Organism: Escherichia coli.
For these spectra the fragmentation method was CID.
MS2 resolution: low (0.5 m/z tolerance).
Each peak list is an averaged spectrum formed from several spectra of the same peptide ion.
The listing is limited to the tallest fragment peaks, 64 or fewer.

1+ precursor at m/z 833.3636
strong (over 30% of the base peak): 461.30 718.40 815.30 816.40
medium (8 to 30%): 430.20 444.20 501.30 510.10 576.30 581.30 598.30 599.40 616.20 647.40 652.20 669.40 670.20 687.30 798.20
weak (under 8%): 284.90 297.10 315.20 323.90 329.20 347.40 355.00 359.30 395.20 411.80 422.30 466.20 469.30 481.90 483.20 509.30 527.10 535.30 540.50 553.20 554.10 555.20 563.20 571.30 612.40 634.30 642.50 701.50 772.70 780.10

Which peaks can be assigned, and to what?
461.30: y4; 576.30: y5; 647.40: y6; 718.40: y7; 616.20: b6; 687.30: b7; 598.30: b6-H2O; 669.40: b7-H2O; 815.30: prec-H2O; 816.40: prec-NH3

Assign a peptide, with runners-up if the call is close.
DAADNEAK
Chance of being right: 99%

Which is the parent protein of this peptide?
FKBP-type peptidyl-prolyl cis-trans isomerase FkpA (fkpA, P45523), residues 120 to 127.

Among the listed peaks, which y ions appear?
y4, y5, y6 and y7.

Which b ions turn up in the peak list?
b6 and b7.